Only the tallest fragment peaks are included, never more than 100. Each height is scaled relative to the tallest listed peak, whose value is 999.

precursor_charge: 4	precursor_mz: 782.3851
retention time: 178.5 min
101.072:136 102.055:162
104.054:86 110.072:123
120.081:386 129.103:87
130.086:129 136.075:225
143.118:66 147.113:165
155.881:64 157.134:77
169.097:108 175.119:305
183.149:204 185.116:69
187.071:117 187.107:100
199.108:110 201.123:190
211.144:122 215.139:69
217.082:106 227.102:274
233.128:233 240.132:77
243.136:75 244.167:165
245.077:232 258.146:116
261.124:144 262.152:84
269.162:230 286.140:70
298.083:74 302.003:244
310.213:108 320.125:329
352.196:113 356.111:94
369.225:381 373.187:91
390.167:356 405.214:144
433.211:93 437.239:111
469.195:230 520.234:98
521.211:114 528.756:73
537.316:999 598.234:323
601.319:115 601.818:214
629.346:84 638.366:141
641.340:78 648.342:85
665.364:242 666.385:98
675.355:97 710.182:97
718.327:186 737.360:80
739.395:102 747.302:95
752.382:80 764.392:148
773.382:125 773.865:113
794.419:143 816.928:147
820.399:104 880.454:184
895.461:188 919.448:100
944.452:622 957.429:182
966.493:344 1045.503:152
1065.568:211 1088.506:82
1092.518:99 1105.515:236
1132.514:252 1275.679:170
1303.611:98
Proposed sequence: VSAVNEYGVGEPYEMPEPIVATEQPAPPR
Certainty: 0.99
Modified residues: none
Calculated mass: 3125.5016 Da
Intensity explained: 41%
Bond coverage: 15 of 28
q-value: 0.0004
Order not fixed by the main ion series: V1-S2, V4-G8, G10-E11, P12-E14, M15-E17, P18-I19, P25-A26
Interpreted peaks: 175.119 is y1 +R, 369.225 is y3 +PP, 185.116 is y3(2+), 537.316 is y5 +PA, 269.162 is y5(2+), 665.364 is y6 +Q, 794.419 is y7 +E, 895.461 is y8 +T, 966.493 is y9 +A, 1065.568 is y10 +V, 638.366 is y12(2+) +PI, 816.928 is y15(2+) +MPE, 187.107 is b2 +VS, 258.146 is b3 +A, 820.399 is b8, 919.448 is b9 +V, 1105.515 is b11 +GE, 352.196 is y3-17, 648.342 is y6-17, 629.346 is y12-18(2+), 169.097 is b2-18, 240.132 is b3-18, 1088.506 is b11-17, 286.140 is internal-VGE, 310.213 is internal-PIV, 390.167 is internal-EPY, 437.239 is internal-PEPI, 747.302 is internal-PYEMPE, 101.072 is imm Q, 102.055 is imm E, 104.054 is imm M, 136.075 is imm Y

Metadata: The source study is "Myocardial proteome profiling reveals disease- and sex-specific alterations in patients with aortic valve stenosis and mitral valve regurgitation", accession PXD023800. The sample derives from Homo sapiens. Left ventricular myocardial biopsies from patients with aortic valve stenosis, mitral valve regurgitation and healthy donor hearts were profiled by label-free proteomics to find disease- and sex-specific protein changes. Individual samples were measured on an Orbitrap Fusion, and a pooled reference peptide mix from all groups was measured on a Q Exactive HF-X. Conditions of this sample: run type: pooled QC; method: Q Exactive HF-X, label-free data-dependent acquisition, unfractionated. Digestion was done with trypsin. The experiment used HCD for fragmentation.